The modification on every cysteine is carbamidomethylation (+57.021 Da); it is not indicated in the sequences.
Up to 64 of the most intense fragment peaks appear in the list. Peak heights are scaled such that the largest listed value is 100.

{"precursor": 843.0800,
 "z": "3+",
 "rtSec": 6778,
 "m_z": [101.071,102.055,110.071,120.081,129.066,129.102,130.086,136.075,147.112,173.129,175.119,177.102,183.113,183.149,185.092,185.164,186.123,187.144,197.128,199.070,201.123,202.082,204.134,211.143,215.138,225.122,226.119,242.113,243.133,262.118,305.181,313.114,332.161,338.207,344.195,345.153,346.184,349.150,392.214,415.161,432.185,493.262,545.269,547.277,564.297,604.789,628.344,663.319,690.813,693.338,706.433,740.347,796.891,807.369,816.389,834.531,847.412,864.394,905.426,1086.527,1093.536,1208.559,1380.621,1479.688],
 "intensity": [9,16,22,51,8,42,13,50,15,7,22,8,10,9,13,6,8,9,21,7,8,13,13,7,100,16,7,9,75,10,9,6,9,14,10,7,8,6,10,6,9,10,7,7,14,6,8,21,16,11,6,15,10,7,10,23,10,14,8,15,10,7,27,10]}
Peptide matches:
* ELLESNFTLVGDDGTNKEATSTGK selected as M+1 | 90%
Modified residues: none; Calculated mass: 2525.2133 Da; Backbone bonds with an ion: 14 of 23; Protein match: PAT complex subunit CCDC47 (CCDC47, Q96A33); Organism: Homo sapiens
Annotation:
a1	102.06
Imm-F	120.08
y1-H2O	129.10
y1-NH3	130.09
y1	147.11
y2-H2O	186.12
SN internal	202.08
y2	204.13
a2	215.14
b2-H2O	225.12
b2	243.13
NF internal	262.12
y3	305.18
b3-H2O	338.21
SNF internal	349.15
y4	392.21
y5	493.26
y11++	547.28
y6	564.30
y12++	604.79
y14++	690.81
y7	693.34
y15++	740.35
y16++	796.89
y17++	847.41
y11	1093.54
y14	1380.62
y15	1479.69

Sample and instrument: The biological material was derived from Homo sapiens. Recorded for this sample: material: peripheral blood mononuclear cells; treatment: untreated control; extract: nuclear proteins; method: Q Exactive LC-MS/MS. Protease for the digest: trypsin. These are HCD spectra.